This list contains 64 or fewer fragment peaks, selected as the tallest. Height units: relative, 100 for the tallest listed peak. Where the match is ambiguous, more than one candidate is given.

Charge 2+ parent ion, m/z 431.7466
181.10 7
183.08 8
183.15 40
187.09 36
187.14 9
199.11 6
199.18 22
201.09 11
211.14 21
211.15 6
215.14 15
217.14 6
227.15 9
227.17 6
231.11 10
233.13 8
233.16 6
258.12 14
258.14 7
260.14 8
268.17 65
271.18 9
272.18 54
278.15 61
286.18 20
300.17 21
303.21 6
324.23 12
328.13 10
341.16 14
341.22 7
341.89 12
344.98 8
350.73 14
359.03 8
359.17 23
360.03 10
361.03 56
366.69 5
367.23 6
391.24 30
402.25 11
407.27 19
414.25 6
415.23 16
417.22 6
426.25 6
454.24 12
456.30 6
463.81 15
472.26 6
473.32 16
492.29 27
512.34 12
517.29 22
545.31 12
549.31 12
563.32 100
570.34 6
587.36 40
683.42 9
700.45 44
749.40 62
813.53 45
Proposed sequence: LWATLMK
Probability correct: 0.99
Modifications: none
Molecular formula: C41H67N9O9S
Precursor error: +0.5 ppm
Cleavages seen: 5 of 6
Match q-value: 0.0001
Protein match: AcrB/AcrD/AcrF family protein (CT2047, Q8KAV4)
Species: Chlorobaculum tepidum
Peak identities:
563.32: y5
268.17: int(ATL-H2O)
749.40: y6
278.15: y2
272.18: a2
391.24: y3
492.29: y4
359.17: int(WAT)
300.17: b2
286.18: int(ATL)
341.16: int(WAT-H2O)
545.31: y5-H2O
454.24: b4-H2O
260.14: y2-H2O
472.26: b4
417.22: int(ATLM)
366.69: y6-NH3^2
Looks chimeric with: EAAPLLLNGLKR/3 at m/z 432.27, with b2 201.09, y2 303.21, y4 473.32, y5 587.36, y6 700.45, y7 813.53

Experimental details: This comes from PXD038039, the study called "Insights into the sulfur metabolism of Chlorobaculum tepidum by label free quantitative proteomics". Taxonomy: Chlorobaculum tepidum TLS. Conditions of this sample: material: whole cell lysate; time: 40 hours post incubation. Proteins were digested with trypsin. The fragmentation method was HCD.